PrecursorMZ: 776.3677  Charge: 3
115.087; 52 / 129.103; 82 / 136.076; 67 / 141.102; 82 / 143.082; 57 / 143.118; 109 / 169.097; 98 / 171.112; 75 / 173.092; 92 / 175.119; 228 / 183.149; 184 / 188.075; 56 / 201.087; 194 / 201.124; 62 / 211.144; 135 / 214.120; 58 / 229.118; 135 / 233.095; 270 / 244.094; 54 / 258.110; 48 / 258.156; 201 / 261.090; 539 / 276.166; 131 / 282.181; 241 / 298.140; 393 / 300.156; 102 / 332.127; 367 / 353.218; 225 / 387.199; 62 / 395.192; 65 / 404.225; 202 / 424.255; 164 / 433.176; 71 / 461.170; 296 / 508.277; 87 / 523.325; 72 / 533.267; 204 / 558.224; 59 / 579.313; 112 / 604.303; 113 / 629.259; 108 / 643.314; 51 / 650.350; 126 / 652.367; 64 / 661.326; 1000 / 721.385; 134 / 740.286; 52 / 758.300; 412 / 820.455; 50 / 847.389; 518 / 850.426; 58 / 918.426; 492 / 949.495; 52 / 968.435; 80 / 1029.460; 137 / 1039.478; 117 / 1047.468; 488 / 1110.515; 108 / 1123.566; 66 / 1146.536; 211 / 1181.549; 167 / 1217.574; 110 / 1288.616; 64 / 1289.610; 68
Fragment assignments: 115.09 [int. AA-CO], 141.10 [int. PA-CO], 143.08 [int. AA], 143.12 [int. AV-CO], 169.10 [int. PA], 171.11 [int. AV], 173.09 [int. EA-CO], 175.12 [y1], 183.15 [int. PL-CO], 201.09 [int. EA], 201.12 [int. VE-CO], 211.14 [int. PL], 214.12 [int. AAA], 229.12 [int. VE], 233.10 [a2], 244.09 [int. AN[Deamidated]G], 258.11 [int. EQ], 258.16 [y2-H2O], 261.09 [b2], 276.17 [y2], 282.18 [int. PLA], 298.14 [int. AEP], 300.16 [int. AVE], 332.13 [b3], 353.22 [int. PLAA], 387.20 [y3-NH3], 395.19 [int. PAEP], 404.23 [y3], 424.26 [int. PLAAA], 433.18 [a4], 461.17 [b4], 508.28 [int. PAEPL], 523.33 [int. PLAAAV], 533.27 [y4], 558.22 [b5], 579.31 [int. PAEPLA], 604.30 [y5], 629.26 [b6], 643.31 [y6-H2O], 661.33 [y6], 740.29 [b7-H2O], 758.30 [b7], 847.39 [y8], 918.43 [y9], 968.44 [b9], 1029.46 [y10-H2O], 1039.48 [b10], 1047.47 [y10], 1110.52 [b11], 1146.54 [y11], 1181.55 [b12], 1217.57 [y12], 1288.62 [y13], 1289.61 [y13 isotope]
Hits: {"MEAEPAEPLAAAVEAAN[Deamidated]GAEQTR": "99%"}
Monoisotopic mass: 2326.0747 Da
Precursor error: +2.8 ppm
Matched intensity: 93%
Protein: Smoothelin (SMTN, P53814)
Location: 545-567
Protein's organism: Homo sapiens
Measured neutral mass: 2326.081 Da
Order not shown by the fragments: M1-E2, P8-L9, A16-N17

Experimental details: In terms of species, the sample is from Homo sapiens. Digestion: trypsin. The fragmentation method was HCD.